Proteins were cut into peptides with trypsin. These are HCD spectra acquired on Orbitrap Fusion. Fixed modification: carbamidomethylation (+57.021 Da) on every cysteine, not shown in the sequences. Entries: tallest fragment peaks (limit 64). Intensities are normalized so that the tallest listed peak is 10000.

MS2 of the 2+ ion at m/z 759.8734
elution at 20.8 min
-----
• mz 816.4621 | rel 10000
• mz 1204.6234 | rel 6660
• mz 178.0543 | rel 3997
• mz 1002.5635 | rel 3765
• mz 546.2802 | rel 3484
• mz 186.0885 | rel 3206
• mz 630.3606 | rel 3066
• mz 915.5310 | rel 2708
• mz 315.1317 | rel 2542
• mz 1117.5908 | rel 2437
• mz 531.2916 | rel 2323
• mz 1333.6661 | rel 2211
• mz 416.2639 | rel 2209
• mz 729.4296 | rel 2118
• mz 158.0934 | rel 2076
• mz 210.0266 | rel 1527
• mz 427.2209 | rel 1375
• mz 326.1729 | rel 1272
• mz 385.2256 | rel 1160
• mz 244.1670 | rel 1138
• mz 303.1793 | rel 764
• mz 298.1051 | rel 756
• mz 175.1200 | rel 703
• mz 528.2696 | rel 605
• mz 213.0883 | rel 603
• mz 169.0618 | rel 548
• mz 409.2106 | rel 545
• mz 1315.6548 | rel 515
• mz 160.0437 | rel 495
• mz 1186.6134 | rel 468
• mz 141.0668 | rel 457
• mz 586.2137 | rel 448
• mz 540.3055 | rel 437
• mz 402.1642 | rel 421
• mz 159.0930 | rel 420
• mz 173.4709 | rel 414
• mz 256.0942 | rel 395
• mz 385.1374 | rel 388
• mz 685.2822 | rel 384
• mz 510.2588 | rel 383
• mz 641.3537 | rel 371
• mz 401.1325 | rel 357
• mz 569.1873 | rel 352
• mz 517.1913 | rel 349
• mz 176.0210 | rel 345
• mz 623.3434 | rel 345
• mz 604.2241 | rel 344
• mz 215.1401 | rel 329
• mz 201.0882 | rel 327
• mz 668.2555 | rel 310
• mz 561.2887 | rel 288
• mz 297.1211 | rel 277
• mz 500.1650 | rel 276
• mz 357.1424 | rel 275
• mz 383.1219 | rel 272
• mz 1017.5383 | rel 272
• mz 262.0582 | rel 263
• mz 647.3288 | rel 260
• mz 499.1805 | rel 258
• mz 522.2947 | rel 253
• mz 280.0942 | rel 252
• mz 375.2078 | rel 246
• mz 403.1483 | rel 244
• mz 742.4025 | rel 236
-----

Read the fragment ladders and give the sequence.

Since the precursor at m/z 759.8734 has charge 2+, its neutral mass is 1517.732 Da.

y ions, from the C-terminus, starting at water plus a proton (19.018):
y1 175.1200: +156.1022 = R
y2 303.1793: +128.0593 = Q
y3 416.2639: +113.0846 = L/I
y4 531.2916: +115.0277 = D
y5 630.3606: +99.0690 = V
y6 729.4296: +99.0690 = V
y7 816.4621: +87.0325 = S
y8 915.5310: +99.0689 = V
y9 1002.5635: +87.0325 = S
y10 1117.5908: +115.0273 = D
y11 1204.6234: +87.0326 = S
y12 1333.6661: +129.0427 = E
Beyond the last y ion, up to the whole peptide (MH+): 185.07 = a gap that could be A + N, or G + Q

b series, read from the N-terminus, starting from a proton (1.007):
b2 186.0885: +185.0812 = a gap that could be A + N, or G + Q
b3 315.1317: +129.0432 = E
b4 402.1642: +87.0325 = S
b5 517.1913: +115.0271 = D
b6 604.2241: +87.0328 = S

These steps get as far as (185.0812 Da)ESDSVSVVDLQR, leaving the gaps open. Mass does not tell L from I, so L stands for either.

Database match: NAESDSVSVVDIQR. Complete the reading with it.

NA accounts for the 185.0812 gap (calc. 185.080).
The whole peptide comes to 1517.732 Da, against 1517.732 measured.

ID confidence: 99%
Peak labels: 158.0934 -> a2 | 169.0618 -> b2-NH3 | 175.1200 -> y1 | 186.0885 -> b2 | 201.0882 -> internal AE | 297.1211 -> b3-H2O | 298.1051 -> b3-NH3 | 303.1793 -> y2 | 315.1317 -> b3 | 385.1374 -> b4-NH3 | 402.1642 -> b4 | 403.1483 -> internal AESD | 416.2639 -> y3 | 499.1805 -> b5-H2O | 500.1650 -> b5-NH3 | 517.1913 -> b5 | 531.2916 -> y4 | 586.2137 -> b6-H2O | 604.2241 -> b6 | 630.3606 -> y5 | 685.2822 -> b7-H2O | 729.4296 -> y6 | 816.4621 -> y7 | 915.5310 -> y8 | 1002.5635 -> y9 | 1117.5908 -> y10 | 1186.6134 -> y11-H2O | 1204.6234 -> y11 | 1315.6548 -> y12-H2O | 1333.6661 -> y12